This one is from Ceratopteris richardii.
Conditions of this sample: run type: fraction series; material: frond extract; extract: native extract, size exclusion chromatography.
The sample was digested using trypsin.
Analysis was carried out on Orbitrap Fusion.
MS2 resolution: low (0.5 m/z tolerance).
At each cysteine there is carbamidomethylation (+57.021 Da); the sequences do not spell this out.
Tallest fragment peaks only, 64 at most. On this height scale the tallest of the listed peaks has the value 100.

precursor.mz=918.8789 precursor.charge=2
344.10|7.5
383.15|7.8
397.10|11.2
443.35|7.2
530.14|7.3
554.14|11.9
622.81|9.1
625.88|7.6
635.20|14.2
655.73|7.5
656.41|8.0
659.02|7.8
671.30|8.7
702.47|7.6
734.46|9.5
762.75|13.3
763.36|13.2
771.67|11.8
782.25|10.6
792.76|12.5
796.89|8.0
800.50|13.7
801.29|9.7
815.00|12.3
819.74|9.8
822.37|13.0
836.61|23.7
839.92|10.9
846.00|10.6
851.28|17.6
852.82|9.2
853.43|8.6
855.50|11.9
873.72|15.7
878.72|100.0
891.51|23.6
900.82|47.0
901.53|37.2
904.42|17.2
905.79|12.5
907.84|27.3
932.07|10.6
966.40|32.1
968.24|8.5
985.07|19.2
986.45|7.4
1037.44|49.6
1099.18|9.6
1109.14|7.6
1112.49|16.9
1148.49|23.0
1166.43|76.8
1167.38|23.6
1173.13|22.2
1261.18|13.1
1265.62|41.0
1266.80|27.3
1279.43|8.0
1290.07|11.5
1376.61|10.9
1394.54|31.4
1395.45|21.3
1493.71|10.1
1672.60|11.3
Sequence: EVDVEVEADSEDEDEK
Probability correct: 0.99
Precursor mass error: +0.0 ppm | Matched intensity: 39% | Cleavages seen: 8 of 15 | Taxon: Ceratopteris richardii | Neutral mass: 1835.743 Da | Order not shown by the fragments: E1-D3, S10-E11, D12-K16
What each peak is: 344.10 (b3+), 443.35 (b4+), 635.20 (y5+), 671.30 (b6+), 800.50 (b7+), 851.28 (y7+), 853.43 (b8-H2O+), 966.40 (y8+), 986.45 (b9+), 1037.44 (y9+), 1148.49 (y10-H2O+), 1166.43 (y10+), 1167.38 (y10+ M+1), 1265.62 (y11+), 1266.80 (y11+ M+1), 1376.61 (y12-H2O+), 1394.54 (y12+), 1395.45 (y12+ M+1), 1493.71 (y13+), 1672.60 (b15-H2O+)